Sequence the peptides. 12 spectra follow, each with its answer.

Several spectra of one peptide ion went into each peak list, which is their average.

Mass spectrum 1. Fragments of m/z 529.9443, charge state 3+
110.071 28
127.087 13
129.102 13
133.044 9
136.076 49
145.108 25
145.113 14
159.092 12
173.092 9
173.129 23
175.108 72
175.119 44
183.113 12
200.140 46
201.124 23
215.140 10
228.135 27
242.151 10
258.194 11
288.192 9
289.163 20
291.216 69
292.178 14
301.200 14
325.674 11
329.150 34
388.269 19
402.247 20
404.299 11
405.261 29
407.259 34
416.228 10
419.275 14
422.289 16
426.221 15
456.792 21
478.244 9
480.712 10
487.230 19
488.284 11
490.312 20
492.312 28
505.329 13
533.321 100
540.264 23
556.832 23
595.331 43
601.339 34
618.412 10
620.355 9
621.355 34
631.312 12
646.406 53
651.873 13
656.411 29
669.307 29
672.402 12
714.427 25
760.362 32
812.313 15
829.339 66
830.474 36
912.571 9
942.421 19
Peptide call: [iTRAQ4plex]-FLQLLC[Carbamidomethyl]ENHNR
Conf.: near certain
Share of listed intensity explained: 33%
Assignments: 110.071 is immonium H; 133.044 is immonium C(cam); 145.108 is tag ion; 175.119 is y(1); 289.163 is y(2); 292.178 is b(1); 405.261 is b(2); 426.221 is y(3); 505.329 is a(3); 533.321 is b(3); 540.264 is y(4); 618.412 is a(4); 646.406 is b(4); 669.307 is y(5); 812.313 is y(6)-NH3; 829.339 is y(6); 942.421 is y(7)

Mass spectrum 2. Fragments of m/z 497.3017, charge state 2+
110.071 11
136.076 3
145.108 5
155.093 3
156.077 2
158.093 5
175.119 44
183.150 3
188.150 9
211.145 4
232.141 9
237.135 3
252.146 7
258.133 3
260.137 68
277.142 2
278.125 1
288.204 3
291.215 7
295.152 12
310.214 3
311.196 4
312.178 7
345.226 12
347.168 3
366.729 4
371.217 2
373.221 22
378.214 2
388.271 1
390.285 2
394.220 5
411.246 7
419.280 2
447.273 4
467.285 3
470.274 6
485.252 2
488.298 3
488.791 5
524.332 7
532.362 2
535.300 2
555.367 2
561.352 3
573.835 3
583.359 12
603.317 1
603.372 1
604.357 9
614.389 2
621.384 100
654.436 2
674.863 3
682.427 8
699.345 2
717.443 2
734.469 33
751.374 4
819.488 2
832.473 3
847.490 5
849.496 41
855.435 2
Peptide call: [iTRAQ4plex]-DIPIVHR
Conf.: near certain
Share of listed intensity explained: 76%
Protein: Signal peptidase complex catalytic subunit SEC11 (SEC11, Q8IE14)
Protein positions: 96-102
Taxon: Plasmodium falciparum
Assignments: 110.071 is immonium H; 145.108 is tag ion; 158.093 is y(1)-NH3; 175.119 is y(1); 183.150 is internal IP-CO; 211.145 is internal IP; 232.141 is a(1); 237.135 is internal VH; 260.137 is b(1); 295.152 is y(2)-NH3; 310.214 is internal PIV; 311.196 is y(5)(2+); 312.178 is y(2); 345.226 is a(2); 373.221 is b(2); 394.220 is y(3)-NH3; 411.246 is y(3); 447.273 is internal PIVH; 470.274 is b(3); 488.298 is prec-H2O(2+); 488.791 is prec-NH3(2+); 524.332 is y(4); 555.367 is a(4); 583.359 is b(4); 604.357 is y(5)-NH3; 621.384 is y(5); 654.436 is a(5); 682.427 is b(5); 717.443 is y(6)-NH3; 734.469 is y(6); 819.488 is b(6)

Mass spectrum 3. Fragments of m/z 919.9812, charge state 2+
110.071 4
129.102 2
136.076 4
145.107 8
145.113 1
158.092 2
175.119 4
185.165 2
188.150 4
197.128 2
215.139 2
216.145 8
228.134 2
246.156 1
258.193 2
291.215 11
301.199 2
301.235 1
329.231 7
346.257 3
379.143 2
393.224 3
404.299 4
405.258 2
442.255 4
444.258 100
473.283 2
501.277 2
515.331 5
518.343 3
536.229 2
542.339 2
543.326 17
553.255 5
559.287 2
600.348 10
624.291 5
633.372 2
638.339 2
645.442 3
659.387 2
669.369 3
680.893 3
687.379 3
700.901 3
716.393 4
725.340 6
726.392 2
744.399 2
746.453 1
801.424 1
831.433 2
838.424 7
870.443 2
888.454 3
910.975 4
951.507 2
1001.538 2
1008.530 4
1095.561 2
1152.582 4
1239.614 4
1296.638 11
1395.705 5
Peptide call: [iTRAQ4plex]-ALDVGSGSGILTAC[Carbamidomethyl]FAR
Conf.: near certain
Share of listed intensity explained: 78%
Assignments: 145.107 is tag ion; 158.092 is y(1)-NH3; 175.119 is y(1); 188.150 is a(1); 197.128 is internal LT-H2O; 215.139 is internal LT; 216.145 is b(1); 246.156 is y(2); 301.235 is a(2); 329.231 is b(2); 379.143 is internal AC[Carbamidomethyl]F; 393.224 is y(3); 444.258 is b(3); 515.331 is a(4); 536.229 is y(4)-NH3; 543.326 is b(4); 553.255 is y(4); 600.348 is b(5); 624.291 is y(5); 659.387 is a(6); 669.369 is b(6)-H2O; 687.379 is b(6); 725.340 is y(6); 726.392 is b(7)-H2O; 744.399 is b(7); 831.433 is b(8); 838.424 is y(7); 870.443 is b(9)-H2O; 888.454 is b(9); 910.975 is prec-H2O(2+); 951.507 is y(8); 1001.538 is b(10); 1008.530 is y(9); 1095.561 is y(10); 1152.582 is y(11); 1239.614 is y(12); 1296.638 is y(13); 1395.705 is y(14)

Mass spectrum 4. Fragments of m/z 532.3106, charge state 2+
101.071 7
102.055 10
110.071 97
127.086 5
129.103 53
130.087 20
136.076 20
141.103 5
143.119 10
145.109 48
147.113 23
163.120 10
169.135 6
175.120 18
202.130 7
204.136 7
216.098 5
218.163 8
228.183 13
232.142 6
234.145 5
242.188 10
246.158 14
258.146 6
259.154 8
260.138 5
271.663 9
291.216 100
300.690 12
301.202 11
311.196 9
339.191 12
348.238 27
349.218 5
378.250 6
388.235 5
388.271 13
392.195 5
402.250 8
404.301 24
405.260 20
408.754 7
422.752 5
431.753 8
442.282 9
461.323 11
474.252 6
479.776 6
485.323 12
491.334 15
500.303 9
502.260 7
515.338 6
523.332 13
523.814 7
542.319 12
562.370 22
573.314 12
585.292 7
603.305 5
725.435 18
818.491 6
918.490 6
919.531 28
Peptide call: [iTRAQ4plex]-GHYTIGK[iTRAQ4plex]
Conf.: near certain
Share of listed intensity explained: 43%
Assignments: 110.071 is immonium H; 136.076 is immonium Y; 145.109 is tag ion; 202.130 is b(1); 291.216 is y(1); 311.196 is a(2); 339.191 is b(2); 348.238 is y(2); 431.753 is y(6)(2+); 461.323 is y(3); 502.260 is b(3); 562.370 is y(4); 585.292 is b(4)-H2O; 603.305 is b(4); 725.435 is y(5)

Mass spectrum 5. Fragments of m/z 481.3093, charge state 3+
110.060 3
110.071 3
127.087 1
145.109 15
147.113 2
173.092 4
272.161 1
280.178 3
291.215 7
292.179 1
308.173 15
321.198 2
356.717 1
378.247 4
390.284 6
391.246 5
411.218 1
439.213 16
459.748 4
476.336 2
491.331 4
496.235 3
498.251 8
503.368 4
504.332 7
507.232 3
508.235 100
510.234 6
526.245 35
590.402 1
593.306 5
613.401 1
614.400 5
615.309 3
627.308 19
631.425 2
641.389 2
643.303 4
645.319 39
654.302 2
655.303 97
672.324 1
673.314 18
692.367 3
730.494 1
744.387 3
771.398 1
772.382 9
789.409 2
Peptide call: [iTRAQ4plex]-FVLHAVQLVK[iTRAQ4plex]
Conf.: very likely
Share of listed intensity explained: 13%
Assignments: 110.071 is immonium H; 145.109 is tag ion; 291.215 is y(1); 292.179 is b(1); 321.198 is b(4)(2+); 356.717 is b(5)(2+); 390.284 is y(2); 391.246 is b(2); 476.336 is a(3); 503.368 is y(3); 504.332 is b(3); 613.401 is a(4); 614.400 is y(4)-NH3; 631.425 is y(4); 641.389 is b(4); 730.494 is y(5)

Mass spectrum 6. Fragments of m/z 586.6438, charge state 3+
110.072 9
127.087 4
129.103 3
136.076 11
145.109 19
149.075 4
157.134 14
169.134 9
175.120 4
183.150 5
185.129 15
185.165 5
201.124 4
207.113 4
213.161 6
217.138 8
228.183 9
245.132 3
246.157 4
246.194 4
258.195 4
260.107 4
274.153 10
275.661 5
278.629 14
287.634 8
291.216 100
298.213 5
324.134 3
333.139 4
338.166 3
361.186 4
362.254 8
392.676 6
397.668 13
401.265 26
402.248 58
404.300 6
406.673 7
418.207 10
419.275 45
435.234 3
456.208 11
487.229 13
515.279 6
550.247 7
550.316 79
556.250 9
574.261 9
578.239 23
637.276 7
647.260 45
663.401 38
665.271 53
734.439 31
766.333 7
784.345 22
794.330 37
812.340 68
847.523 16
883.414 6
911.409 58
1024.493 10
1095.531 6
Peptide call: [iTRAQ4plex]-ESGC[Carbamidomethyl]SFVLALMQK[iTRAQ4plex]
Conf.: near certain
Share of listed intensity explained: 80%
Assignments: 145.109 is tag ion; 157.134 is internal LA-CO; 185.129 is internal LA; 185.165 is internal VL-CO; 213.161 is internal VL; 217.138 is internal LM-CO; 245.132 is internal LM; 246.157 is a(1); 260.107 is internal MQ; 274.153 is b(1); 275.661 is y(3)(2+); 291.216 is y(1); 298.213 is internal LAL; 361.186 is b(2); 401.265 is y(2)-H2O; 402.248 is y(2)-NH3; 418.207 is b(3); 419.275 is y(2); 550.247 is a(4); 550.316 is y(3); 578.239 is b(4); 637.276 is a(5); 647.260 is b(5)-H2O; 663.401 is y(4); 665.271 is b(5); 734.439 is y(5); 784.345 is a(6); 794.330 is b(6)-H2O; 812.340 is b(6); 847.523 is y(6); 883.414 is a(7); 911.409 is b(7); 1024.493 is b(8); 1095.531 is b(9)

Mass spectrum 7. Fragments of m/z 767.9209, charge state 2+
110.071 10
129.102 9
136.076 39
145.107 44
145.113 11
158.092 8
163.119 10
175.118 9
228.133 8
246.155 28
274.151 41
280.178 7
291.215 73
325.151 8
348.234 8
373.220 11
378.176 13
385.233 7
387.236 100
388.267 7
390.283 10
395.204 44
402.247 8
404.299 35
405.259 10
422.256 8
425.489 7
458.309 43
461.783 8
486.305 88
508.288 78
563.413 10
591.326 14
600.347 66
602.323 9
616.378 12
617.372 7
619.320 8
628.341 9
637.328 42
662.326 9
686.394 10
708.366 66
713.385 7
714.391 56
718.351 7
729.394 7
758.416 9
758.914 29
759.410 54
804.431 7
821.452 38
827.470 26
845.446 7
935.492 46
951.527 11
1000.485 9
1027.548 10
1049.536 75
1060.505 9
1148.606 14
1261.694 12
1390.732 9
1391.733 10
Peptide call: [iTRAQ4plex]-ELVNNLAEIYGR
Conf.: near certain
Share of listed intensity explained: 73%
Assignments: 136.076 is immonium Y; 145.107 is tag ion; 158.092 is y(1)-NH3; 175.118 is y(1); 228.133 is internal NL; 246.155 is a(1); 274.151 is b(1); 378.176 is y(3)-NH3; 387.236 is b(2); 395.204 is y(3); 458.309 is a(3); 486.305 is b(3); 508.288 is y(4); 600.347 is b(4); 619.320 is y(5)-H2O; 637.328 is y(5); 686.394 is a(5); 708.366 is y(6); 714.391 is b(5); 758.914 is prec-H2O(2+); 759.410 is prec-NH3(2+); 804.431 is y(7)-NH3; 821.452 is y(7); 827.470 is b(6); 935.492 is y(8); 1027.548 is b(8); 1049.536 is y(9); 1148.606 is y(10); 1261.694 is y(11)

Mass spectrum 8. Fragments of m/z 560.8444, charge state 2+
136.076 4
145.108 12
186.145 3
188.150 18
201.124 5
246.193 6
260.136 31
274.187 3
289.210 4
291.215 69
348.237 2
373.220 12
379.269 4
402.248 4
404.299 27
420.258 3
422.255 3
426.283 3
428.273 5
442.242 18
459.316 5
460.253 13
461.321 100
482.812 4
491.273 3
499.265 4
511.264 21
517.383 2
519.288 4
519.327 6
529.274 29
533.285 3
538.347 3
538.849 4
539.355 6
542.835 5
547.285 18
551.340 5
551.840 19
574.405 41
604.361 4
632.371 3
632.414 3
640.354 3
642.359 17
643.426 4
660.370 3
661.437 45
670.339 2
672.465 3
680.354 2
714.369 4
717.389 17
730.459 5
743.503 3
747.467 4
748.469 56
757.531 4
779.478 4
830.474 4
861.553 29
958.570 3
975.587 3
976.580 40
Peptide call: [iTRAQ4plex]-DISSIGLK[iTRAQ4plex]
Conf.: near certain
Share of listed intensity explained: 73%
Assignments: 145.108 is tag ion; 201.124 is internal IS; 260.136 is b(1); 274.187 is y(1)-NH3; 291.215 is y(1); 373.220 is b(2); 404.299 is y(2); 442.242 is b(3)-H2O; 460.253 is b(3); 461.321 is y(3); 519.288 is a(4); 529.274 is b(4)-H2O; 547.285 is b(4); 551.840 is prec-H2O(2+); 574.405 is y(4); 632.371 is a(5); 642.359 is b(5)-H2O; 643.426 is y(5)-H2O; 660.370 is b(5); 661.437 is y(5); 717.389 is b(6); 730.459 is y(6)-H2O; 748.469 is y(6); 830.474 is b(7); 861.553 is y(7)

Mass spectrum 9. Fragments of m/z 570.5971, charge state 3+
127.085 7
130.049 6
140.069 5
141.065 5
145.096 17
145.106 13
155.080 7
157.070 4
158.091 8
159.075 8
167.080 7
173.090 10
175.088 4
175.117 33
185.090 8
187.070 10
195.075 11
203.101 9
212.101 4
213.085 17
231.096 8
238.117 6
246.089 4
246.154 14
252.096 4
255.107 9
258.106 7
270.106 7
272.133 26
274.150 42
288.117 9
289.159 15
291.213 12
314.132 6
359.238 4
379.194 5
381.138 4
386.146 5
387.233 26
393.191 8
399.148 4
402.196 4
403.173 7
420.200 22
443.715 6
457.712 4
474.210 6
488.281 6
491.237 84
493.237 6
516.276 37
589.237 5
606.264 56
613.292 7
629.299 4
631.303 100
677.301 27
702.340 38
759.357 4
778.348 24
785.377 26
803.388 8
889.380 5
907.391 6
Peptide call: [iTRAQ4plex]-ELEDATETADAMNR
Conf.: near certain
Share of listed intensity explained: 84%
Assignments: 145.096 is internal AT-CO; 145.106 is tag ion; 155.080 is internal AT-H2O; 158.091 is y(1)-NH3; 159.075 is internal DA-CO; 173.090 is internal AT; 175.117 is y(1); 187.070 is internal DA; 203.101 is internal TE-CO; 213.085 is internal TE-H2O; 231.096 is internal TE; 246.089 is internal MN; 246.154 is a(1); 258.106 is internal ADA; 270.106 is internal DAT-H2O; 272.133 is y(2)-NH3; 274.150 is b(1); 288.117 is internal DAT; 289.159 is y(2); 359.238 is a(2); 387.233 is b(2); 402.196 is y(3)-H2O; 403.173 is y(3)-NH3; 420.200 is y(3); 474.210 is y(4)-NH3; 488.281 is a(3); 491.237 is y(4); 516.276 is b(3); 589.237 is y(5)-NH3; 606.264 is y(5); 613.292 is b(4)-H2O; 631.303 is b(4); 677.301 is y(6); 702.340 is b(5); 778.348 is y(7); 785.377 is b(6)-H2O; 803.388 is b(6); 889.380 is y(8)-H2O; 907.391 is y(8)

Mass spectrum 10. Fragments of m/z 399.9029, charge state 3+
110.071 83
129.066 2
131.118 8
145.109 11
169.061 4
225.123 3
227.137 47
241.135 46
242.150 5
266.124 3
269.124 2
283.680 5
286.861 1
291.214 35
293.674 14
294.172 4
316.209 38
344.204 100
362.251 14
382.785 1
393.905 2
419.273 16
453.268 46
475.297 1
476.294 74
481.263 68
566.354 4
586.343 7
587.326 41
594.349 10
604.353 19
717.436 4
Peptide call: [iTRAQ4plex]-AGAHLQGGAK[iTRAQ4plex]
Conf.: near certain
Share of listed intensity explained: 86%
Assignments: 110.071 is immonium H; 129.066 is internal GA; 145.109 is tag ion; 241.135 is b(4)(2+); 242.150 is internal LQ; 266.124 is internal GAH; 291.214 is y(1); 316.209 is a(3); 344.204 is b(3); 362.251 is y(2); 419.273 is y(3); 453.268 is a(4); 476.294 is y(4); 481.263 is b(4); 566.354 is a(5); 587.326 is y(5)-NH3; 594.349 is b(5); 604.353 is y(5); 717.436 is y(6)

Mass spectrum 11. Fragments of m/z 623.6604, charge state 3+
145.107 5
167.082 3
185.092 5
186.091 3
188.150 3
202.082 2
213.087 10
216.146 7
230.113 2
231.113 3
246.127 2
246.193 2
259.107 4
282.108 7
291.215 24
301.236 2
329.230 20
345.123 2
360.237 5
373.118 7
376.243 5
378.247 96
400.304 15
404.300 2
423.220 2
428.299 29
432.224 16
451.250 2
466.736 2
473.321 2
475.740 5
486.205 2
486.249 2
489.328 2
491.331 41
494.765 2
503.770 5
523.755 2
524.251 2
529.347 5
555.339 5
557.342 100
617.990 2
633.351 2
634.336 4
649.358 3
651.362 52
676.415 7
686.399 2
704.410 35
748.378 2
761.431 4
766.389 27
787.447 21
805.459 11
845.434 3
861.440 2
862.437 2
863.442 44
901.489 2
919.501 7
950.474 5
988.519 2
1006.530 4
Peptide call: [iTRAQ4plex]-ALVEFTNSPDC[Carbamidomethyl]LSK[iTRAQ4plex]
Conf.: near certain
Share of listed intensity explained: 91%
Assignments: 145.107 is tag ion; 167.082 is internal SP-H2O; 185.092 is internal SP; 188.150 is a(1); 202.082 is internal NS; 213.087 is internal PD; 216.146 is b(1); 291.215 is y(1); 301.236 is a(2); 329.230 is b(2); 360.237 is y(2)-H2O; 373.118 is internal PDC[Carbamidomethyl]; 378.247 is y(2); 400.304 is a(3); 423.220 is y(6)-H2O(2+); 428.299 is b(3); 432.224 is y(6)(2+); 466.736 is y(7)-H2O(2+); 473.321 is y(3)-H2O; 475.740 is y(7)(2+); 486.205 is internal PDC[Carbamidomethyl]L; 491.331 is y(3); 523.755 is y(8)-H2O(2+); 524.251 is y(8)-NH3(2+); 529.347 is a(4); 557.342 is b(4); 617.990 is prec-NH3(3+); 633.351 is y(4)-H2O; 634.336 is y(4)-NH3; 651.362 is y(4); 676.415 is a(5); 686.399 is b(5)-H2O; 704.410 is b(5); 748.378 is y(5)-H2O; 766.389 is y(5); 787.447 is b(6)-H2O; 805.459 is b(6); 845.434 is y(6)-H2O; 863.442 is y(6); 901.489 is b(7)-H2O; 919.501 is b(7); 950.474 is y(7); 988.519 is b(8)-H2O; 1006.530 is b(8)

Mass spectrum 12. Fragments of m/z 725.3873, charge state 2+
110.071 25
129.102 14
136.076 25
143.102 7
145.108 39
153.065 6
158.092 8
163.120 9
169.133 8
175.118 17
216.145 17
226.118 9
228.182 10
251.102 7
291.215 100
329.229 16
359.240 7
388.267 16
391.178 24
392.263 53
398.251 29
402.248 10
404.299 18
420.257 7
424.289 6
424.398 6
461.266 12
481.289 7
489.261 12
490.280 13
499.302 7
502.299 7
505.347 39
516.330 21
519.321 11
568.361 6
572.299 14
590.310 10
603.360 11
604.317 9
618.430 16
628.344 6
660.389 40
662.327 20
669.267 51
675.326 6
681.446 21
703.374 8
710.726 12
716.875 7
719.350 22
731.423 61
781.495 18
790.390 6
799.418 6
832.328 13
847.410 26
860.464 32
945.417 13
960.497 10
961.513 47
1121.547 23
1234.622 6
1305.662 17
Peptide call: [iTRAQ4plex]-AIC[Carbamidomethyl]TEAGLMALR
Conf.: near certain
Share of listed intensity explained: 39%
Assignments: 145.108 is tag ion; 158.092 is y(1)-NH3; 175.118 is y(1); 216.145 is b(1); 329.229 is b(2); 359.240 is y(3); 461.266 is a(3); 489.261 is b(3); 490.280 is y(4); 572.299 is b(4)-H2O; 590.310 is b(4); 603.360 is y(5); 660.389 is y(6); 716.875 is prec-NH3(2+); 719.350 is b(5); 731.423 is y(7); 790.390 is b(6); 847.410 is b(7); 860.464 is y(8); 960.497 is b(8); 961.513 is y(9); 1121.547 is y(10); 1234.622 is y(11)

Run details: Species sampled: Plasmodium falciparum. Precursor fragmentation: HCD.